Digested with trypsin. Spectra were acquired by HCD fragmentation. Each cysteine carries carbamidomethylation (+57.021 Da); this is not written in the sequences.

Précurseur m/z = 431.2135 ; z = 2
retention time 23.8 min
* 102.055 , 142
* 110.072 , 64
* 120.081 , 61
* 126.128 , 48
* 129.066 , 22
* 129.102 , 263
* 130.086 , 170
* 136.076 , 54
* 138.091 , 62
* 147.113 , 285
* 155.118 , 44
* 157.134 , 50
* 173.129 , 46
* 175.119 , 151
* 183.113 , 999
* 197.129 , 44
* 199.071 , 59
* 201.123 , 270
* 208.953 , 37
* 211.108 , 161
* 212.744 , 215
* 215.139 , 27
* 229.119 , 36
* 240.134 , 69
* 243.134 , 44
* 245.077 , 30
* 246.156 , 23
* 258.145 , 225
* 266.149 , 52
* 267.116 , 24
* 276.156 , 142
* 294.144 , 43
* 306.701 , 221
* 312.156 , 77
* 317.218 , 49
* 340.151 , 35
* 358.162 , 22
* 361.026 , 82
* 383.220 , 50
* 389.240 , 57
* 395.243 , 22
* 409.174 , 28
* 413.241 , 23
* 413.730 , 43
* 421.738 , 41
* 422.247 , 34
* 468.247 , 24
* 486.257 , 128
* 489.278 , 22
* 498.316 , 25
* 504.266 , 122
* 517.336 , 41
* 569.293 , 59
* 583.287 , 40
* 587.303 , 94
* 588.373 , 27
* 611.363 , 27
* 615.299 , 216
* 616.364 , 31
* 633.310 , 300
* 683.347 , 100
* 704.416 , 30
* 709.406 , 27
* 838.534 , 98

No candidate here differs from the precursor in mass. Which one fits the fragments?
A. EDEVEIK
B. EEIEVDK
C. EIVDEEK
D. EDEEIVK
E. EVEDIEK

E fits best. Matched b and y ions stand at 3 for A, 1 for B, 3 for C, 2 for D and 7 for E.

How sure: 0.99
Peak annotations: a1 at 102.055; y1-H2O at 129.102; y1-NH3 at 130.086; y1 at 147.113; a2 at 201.123; b2-H2O at 211.108; b2 at 229.119; y2-H2O at 258.145; y2 at 276.156; b3-H2O at 340.151; b3 at 358.162; y3 at 389.240; y4-H2O at 486.257; y4 at 504.266; y5-H2O at 615.299; y5 at 633.310